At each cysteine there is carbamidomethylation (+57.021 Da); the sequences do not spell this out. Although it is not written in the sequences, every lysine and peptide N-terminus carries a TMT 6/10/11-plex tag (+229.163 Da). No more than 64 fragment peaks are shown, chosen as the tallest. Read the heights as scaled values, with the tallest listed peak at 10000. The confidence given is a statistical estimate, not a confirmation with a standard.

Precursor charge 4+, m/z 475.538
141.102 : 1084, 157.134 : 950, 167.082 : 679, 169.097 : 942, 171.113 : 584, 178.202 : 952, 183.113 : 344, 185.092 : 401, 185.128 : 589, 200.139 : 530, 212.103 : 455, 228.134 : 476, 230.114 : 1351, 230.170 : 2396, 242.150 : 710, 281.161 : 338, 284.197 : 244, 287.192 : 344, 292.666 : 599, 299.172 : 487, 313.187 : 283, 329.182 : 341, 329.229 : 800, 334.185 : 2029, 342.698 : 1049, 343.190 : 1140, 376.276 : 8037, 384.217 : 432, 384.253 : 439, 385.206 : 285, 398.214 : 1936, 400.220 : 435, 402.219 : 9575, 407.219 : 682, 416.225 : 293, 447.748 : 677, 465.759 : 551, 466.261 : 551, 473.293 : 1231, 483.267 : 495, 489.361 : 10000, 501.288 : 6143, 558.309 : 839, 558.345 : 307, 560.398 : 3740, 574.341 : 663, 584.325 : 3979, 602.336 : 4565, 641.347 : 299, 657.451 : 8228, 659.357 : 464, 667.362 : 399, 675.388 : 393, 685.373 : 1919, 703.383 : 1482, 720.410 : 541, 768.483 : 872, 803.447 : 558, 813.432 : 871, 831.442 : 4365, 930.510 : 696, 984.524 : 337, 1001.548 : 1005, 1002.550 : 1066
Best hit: GDVTTQVALQPALK
Conf.: very strong, 99%
Modified residues: only the fixed ones | Theoretical neutral mass: 1898.1243 Da | Backbone bonds with an ion: 12 of 13 | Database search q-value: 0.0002 | Protein: Superoxide dismutase [Mn], mitochondrial (Sod2, P09671) | Protein positions: 76-89 | Species: Mus musculus | Measured neutral mass: 1898.123 Da
Peaks accounted for: 141.10 is int PA-CO, 157.13 is int AL-CO, 169.10 is int PA, 171.11 is int VA, 185.13 is int AL, 200.14 is int QV-CO, 212.10 is int TQ-H2O, 228.13 is int QV, 230.11 is int TQ, 230.17 is tag ion, 242.15 is int LQ, 284.20 is int VAL, 287.19 is b1, 299.17 is int QVA, 313.19 is int ALQ, 329.18 is int TQV, 329.23 is y4(2+), 376.28 is y1, 400.22 is int TQVA, 402.22 is b2, 473.29 is a3, 489.36 is y2, 501.29 is b3, 560.40 is y3, 574.34 is a4, 584.33 is b4-H2O, 602.34 is b4, 657.45 is y4, 675.39 is a5, 685.37 is b5-H2O, 703.38 is b5, 768.48 is y5-NH3, 803.45 is a6, 813.43 is b6-H2O, 831.44 is b6, 930.51 is b7, 984.52 is b8-NH3, 1001.55 is b8, 1002.55 is b8 13C

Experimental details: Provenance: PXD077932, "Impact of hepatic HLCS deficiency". Organism of origin: Mus musculus. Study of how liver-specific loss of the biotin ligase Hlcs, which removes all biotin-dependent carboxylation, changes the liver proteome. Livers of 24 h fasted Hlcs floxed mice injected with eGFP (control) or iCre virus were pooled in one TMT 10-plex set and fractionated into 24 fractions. Conditions of this sample: run type: fraction series; material: liver; genotype: Hlcs floxed; time: 24 h fasted; tmt mix: eGFP-injected control and iCre-injected Hlcs liver knockout; fraction: 5. Proteins were subjected to digestion with trypsin. Spectra were acquired by HCD fragmentation; the instrument was Orbitrap Fusion Lumos.